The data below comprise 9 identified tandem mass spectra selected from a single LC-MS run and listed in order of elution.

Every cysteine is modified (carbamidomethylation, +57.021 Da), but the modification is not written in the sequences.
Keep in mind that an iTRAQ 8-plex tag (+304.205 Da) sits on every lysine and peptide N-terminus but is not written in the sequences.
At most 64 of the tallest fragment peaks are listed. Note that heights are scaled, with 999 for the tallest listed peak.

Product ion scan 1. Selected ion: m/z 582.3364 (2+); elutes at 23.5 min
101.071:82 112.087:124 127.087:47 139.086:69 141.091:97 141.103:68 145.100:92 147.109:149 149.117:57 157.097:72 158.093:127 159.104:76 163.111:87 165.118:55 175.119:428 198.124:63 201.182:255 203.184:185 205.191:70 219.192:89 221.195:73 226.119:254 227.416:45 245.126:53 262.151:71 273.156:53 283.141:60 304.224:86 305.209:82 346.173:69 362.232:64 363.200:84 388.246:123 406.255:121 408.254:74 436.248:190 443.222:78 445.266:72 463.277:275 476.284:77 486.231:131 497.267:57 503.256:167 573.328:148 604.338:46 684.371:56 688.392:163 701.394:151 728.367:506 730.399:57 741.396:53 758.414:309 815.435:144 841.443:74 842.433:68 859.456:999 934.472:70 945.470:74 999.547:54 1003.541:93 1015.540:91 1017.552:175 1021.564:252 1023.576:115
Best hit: TGPQLTSR - 99%
Modified residues: only the fixed ones
Elemental formula: C42[13C]7H86N15[15N]O16
Precursor mass error: -2.6 ppm
Explained intensity: 31%
Protein match: DENN domain containing 6A (DENND6A, A0A452E2G2)
Measured neutral mass: 1162.658 Da
Explained peaks: 175.119 = y1, 758.414 = y7, 463.277 = b2, 688.392 = b4, 701.394 = y6, 573.328 = precursor-H2O^2+, 158.093 = y1-NH3, 112.087 = immonium R-NH3, 406.255 = b1, 363.200 = y3, 101.071 = immonium Q, 476.284 = y4, 445.266 = b2-H2O, 262.151 = y2, 346.173 = y3-NH3, 283.141 = int GPQ, 684.371 = y6-NH3, 741.396 = y7-NH3, 245.126 = y2-NH3, 604.338 = y5

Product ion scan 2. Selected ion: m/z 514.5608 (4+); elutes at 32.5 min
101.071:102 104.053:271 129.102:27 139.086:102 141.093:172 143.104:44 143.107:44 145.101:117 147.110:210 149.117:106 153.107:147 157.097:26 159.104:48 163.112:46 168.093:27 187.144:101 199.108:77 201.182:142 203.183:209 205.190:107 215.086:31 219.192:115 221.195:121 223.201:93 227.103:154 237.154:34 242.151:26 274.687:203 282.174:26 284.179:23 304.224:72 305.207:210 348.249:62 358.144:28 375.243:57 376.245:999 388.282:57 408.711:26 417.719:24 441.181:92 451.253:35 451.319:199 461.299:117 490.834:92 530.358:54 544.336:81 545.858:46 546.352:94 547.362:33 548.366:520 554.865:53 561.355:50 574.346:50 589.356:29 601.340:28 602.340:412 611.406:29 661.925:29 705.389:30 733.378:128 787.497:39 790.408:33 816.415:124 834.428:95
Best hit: APEMTIQKPK - 99%
Modified residues: only the fixed ones
Elemental formula: C71[13C]21H159N22[15N]3O24S
Precursor mass error: -9.0 ppm
Explained intensity: 56%
Protein match: AHNAK nucleoprotein (AHNAK, A0A452EQJ4)
Measured neutral mass: 2054.214 Da
Explained peaks: 376.245 = b1, 548.366 = y2, 602.340 = b3, 104.053 = immonium M, 305.207 = tag ion, 274.687 = y2^2+, 451.319 = y1, 227.103 = int PE, 733.378 = b4, 816.415 = b5-H2O, 101.071 = immonium Q, 834.428 = b5, 546.352 = y4-NH3^2+, 490.834 = y3^2+, 348.249 = a1, 530.358 = y2-H2O, 554.865 = y4^2+, 574.346 = a3, 705.389 = a4, 661.925 = y6^2+, 611.406 = y5^2+

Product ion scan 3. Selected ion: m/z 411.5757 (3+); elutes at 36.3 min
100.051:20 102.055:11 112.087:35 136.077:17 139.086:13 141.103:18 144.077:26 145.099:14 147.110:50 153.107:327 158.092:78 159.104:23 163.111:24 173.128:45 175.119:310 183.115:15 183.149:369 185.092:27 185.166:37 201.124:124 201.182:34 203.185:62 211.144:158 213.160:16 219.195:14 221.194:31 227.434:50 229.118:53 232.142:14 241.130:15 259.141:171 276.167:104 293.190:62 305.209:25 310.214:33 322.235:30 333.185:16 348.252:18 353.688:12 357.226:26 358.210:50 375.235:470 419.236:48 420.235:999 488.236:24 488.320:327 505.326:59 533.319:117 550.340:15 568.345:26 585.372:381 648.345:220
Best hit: DLDPIVTR - 99%
Modified residues: only the fixed ones
Elemental formula: C47[13C]7H93N14[15N]O17
Precursor mass error: -2.1 ppm
Explained intensity: 81%
Measured neutral mass: 1231.705 Da
Explained peaks: 420.235 = b1, 375.235 = y3, 585.372 = y5, 183.149 = int PI-CO, 488.320 = y4, 175.119 = y1, 648.345 = b3, 259.141 = y2-NH3, 211.144 = int PI, 201.124 = int VT, 533.319 = b2, 276.167 = y2, 158.092 = y1-NH3, 293.190 = y5^2+, 505.326 = a2, 229.118 = int LD, 358.210 = y3-NH3, 173.128 = int VT-CO, 185.166 = int IV-CO, 112.087 = immonium R-NH3, 310.214 = int PIV, 357.226 = y3-H2O, 568.345 = y5-NH3, 213.160 = int IV

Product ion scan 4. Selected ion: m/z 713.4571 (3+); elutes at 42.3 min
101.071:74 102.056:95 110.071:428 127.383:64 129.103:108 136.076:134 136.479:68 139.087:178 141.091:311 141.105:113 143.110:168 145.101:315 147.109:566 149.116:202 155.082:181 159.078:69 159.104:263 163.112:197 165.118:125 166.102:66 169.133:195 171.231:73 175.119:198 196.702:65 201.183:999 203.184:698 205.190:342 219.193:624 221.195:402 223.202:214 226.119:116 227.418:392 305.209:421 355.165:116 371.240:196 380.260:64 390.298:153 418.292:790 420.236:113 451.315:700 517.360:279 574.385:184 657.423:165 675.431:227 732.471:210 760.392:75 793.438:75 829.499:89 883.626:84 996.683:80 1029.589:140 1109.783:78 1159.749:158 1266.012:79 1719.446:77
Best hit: LVGTPGAELLKK - 99%
Modified residues: only the fixed ones
Elemental formula: C77[13C]21H172N23[15N]3O25
Precursor mass error: -5.0 ppm
Explained intensity: 30%
Protein match: mitogen-activated protein kinase (MAPK14, A0A452DM03)
Measured neutral mass: 2137.349 Da
Explained peaks: 418.292 = b1, 451.315 = y1, 305.209 = tag ion, 517.360 = b2, 675.431 = b4, 732.471 = y8^2+, 574.385 = b3, 657.423 = b4-H2O, 390.298 = a1, 1029.589 = b8, 226.119 = int PGA, 102.056 = immonium E, 829.499 = b6, 883.626 = y2, 996.683 = y3, 1109.783 = y4

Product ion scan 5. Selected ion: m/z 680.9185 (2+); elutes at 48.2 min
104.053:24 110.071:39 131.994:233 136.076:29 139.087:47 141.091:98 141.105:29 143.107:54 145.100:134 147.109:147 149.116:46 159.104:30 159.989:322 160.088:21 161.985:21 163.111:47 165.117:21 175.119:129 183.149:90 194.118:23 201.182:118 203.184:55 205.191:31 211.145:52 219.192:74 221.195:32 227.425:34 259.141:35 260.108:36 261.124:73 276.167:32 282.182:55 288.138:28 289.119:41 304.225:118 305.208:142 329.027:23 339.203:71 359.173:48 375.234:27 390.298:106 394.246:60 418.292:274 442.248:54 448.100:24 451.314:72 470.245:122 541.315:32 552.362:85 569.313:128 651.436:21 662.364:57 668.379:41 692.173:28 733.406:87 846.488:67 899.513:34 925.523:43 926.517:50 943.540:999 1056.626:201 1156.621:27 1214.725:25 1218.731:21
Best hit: IPIAGMVVTR - 99%
Modified residues: only the fixed ones
Elemental formula: C54[13C]7H109N16[15N]O15S
Precursor mass error: +0.7 ppm
Explained intensity: 45%
Protein match: Rac/Cdc42 guanine nucleotide exchange factor 6 (ARHGEF6, A0A452DK22)
Measured neutral mass: 1359.822 Da
Explained peaks: 943.540 = y9, 418.292 = b1, 175.119 = y1, 569.313 = int PIAGMV, 470.245 = int PIAGM, 390.298 = a1, 733.406 = y7, 339.203 = int PIAG, 846.488 = y8, 662.364 = y6, 282.182 = int PIA, 926.517 = y9-NH3, 359.173 = int AGMV, 925.523 = y9-H2O, 260.108 = int AGM, 259.141 = y2-NH3, 276.167 = y2, 288.138 = int GMV, 375.234 = y3, 104.053 = immonium M

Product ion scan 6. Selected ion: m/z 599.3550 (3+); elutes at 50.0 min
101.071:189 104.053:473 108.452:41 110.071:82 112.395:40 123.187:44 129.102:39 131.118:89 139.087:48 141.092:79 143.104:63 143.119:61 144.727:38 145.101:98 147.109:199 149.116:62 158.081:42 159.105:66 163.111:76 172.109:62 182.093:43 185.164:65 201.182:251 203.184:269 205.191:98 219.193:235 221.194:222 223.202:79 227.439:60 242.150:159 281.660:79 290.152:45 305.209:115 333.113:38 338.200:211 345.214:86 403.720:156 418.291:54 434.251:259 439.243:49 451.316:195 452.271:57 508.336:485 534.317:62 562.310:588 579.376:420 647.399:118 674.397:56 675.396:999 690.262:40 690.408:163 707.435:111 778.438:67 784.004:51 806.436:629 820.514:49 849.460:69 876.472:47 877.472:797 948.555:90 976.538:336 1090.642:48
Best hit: EQLMAVLQAGK - 99%
Modified residues: only the fixed ones
Elemental formula: C65[13C]14H138N20[15N]2O22S
Precursor mass error: -3.1 ppm
Explained intensity: 63%
Measured neutral mass: 1795.043 Da
Explained peaks: 675.396 = b3, 877.472 = b5, 806.436 = b4, 562.310 = b2, 508.336 = y2, 104.053 = immonium M, 579.376 = y3, 976.538 = b6, 434.251 = b1, 451.316 = y1, 101.071 = immonium Q, 690.408 = y4-NH3, 242.150 = int QL, 647.399 = a3, 305.209 = tag ion, 707.435 = y4, 778.438 = a4, 534.317 = a2, 820.514 = y5

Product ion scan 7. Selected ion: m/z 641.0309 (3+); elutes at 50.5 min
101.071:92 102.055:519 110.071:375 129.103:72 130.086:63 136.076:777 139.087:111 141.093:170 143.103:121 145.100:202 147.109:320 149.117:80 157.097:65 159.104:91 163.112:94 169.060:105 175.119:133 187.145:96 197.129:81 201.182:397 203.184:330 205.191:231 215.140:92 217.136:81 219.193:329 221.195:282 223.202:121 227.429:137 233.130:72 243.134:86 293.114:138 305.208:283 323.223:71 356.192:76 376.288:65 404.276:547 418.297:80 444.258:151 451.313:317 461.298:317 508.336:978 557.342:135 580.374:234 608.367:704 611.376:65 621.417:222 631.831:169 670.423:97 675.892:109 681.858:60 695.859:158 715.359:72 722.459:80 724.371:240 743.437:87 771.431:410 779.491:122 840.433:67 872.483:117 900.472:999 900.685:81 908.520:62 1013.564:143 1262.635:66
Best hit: VGFYEIEGTLGK - 99%
Modified residues: only the fixed ones
Elemental formula: C75[13C]14H141N19[15N]2O25
Precursor mass error: -5.7 ppm
Explained intensity: 52%
Protein match: non-specific serine/threonine protein kinase (SIK2, A0A452EIK7)
Measured neutral mass: 1920.071 Da
Explained peaks: 900.472 = b5, 508.336 = y2, 136.076 = immonium Y, 608.367 = b3, 404.276 = b1, 102.055 = immonium E, 771.431 = b4, 451.313 = y1, 461.298 = b2, 305.208 = tag ion, 580.374 = a3, 621.417 = y3, 1013.564 = b6, 779.491 = y5, 743.437 = a4, 243.134 = int EI, 722.459 = y4, 376.288 = a1, 908.520 = y6

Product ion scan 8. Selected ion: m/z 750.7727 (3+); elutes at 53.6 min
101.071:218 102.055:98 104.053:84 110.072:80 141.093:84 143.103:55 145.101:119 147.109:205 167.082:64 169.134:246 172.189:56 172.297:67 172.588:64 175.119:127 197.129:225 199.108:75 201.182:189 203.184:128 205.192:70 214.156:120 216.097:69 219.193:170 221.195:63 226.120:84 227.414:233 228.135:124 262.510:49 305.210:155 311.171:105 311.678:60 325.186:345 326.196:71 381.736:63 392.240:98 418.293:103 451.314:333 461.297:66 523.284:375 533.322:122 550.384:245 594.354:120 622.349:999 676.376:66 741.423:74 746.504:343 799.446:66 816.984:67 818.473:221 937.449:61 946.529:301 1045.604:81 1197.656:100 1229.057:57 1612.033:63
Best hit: SMVPVQVQLSMPVVK - 99%
Modified residues: only the fixed ones
Elemental formula: C87[13C]14H176N24[15N]2O26S2
Precursor mass error: -6.1 ppm
Explained intensity: 57%
Protein match: Regulator of chromosome condensation (RCC1, A0A452G9R9)
Measured neutral mass: 2249.296 Da
Explained peaks: 622.349 = b3, 523.284 = b2, 325.186 = int PVQ, 746.504 = y4, 451.314 = y1, 946.529 = b6, 169.134 = int VP-CO, 550.384 = y2, 197.129 = int VP, 818.473 = b5, 101.071 = immonium Q, 305.210 = tag ion, 228.135 = int VQ, 594.354 = a3, 392.240 = b1, 104.053 = immonium M, 1045.604 = b7

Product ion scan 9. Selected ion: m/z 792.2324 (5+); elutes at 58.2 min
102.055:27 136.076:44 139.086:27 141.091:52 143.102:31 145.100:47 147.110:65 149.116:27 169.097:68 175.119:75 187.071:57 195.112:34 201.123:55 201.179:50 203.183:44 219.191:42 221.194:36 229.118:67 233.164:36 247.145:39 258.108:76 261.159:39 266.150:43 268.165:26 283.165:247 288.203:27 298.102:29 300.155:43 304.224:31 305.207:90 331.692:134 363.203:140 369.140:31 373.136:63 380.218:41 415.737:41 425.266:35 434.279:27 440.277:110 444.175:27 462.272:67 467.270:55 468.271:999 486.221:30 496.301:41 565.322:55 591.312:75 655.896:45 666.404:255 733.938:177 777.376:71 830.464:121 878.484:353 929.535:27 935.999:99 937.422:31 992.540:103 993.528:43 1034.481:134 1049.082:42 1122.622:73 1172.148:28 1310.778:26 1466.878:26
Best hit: YPPPAVEADAADIVFLIDSSDGVKPDGIAHIR - 99%
Modified residues: only the fixed ones
Elemental formula: C165[13C]14H282N44[15N]2O54
Precursor mass error: +2.8 ppm
Explained intensity: 71%
Protein match: Collagen alpha-3(VI) chain (COL6A3, A0A452F573)
Measured neutral mass: 3956.126 Da
Explained peaks: 468.271 = b1, 878.484 = y8, 666.404 = y6, 733.938 = y11^2+, 363.203 = int PPPA, 830.464 = b5, 440.277 = a1, 992.540 = y16^2+, 935.999 = y15^2+, 258.108 = int ADA, 591.312 = int PPPAVE, 175.119 = y1, 1122.622 = y18^2+, 169.097 = int PA, 229.118 = int VE, 462.272 = int PPPAV, 373.136 = int DAAD, 187.071 = int AD, 201.123 = int VE-CO, 565.322 = b2, 655.896 = y9^2+, 136.076 = immonium Y, 266.150 = int PPA, 300.155 = int AVE, 1049.082 = y17^2+, 496.301 = y4, 247.145 = int VF, 261.159 = int FL, 233.164 = int FL-CO, 425.266 = y3, 195.112 = int PP, 1172.148 = y19^2+, 102.055 = immonium E, 929.535 = b6, 288.203 = y2, 1310.778 = y9, 1466.878 = y11, 268.165 = int PAV

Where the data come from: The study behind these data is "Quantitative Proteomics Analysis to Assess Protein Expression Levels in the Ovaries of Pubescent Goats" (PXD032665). Source organism: Capra hircus. The sample: strain: Anhui white goat; material: ovary; itraq mix: prepubertal and pubertal ovaries. Proteolysis was carried out with trypsin. Acquired on Q Exactive HF.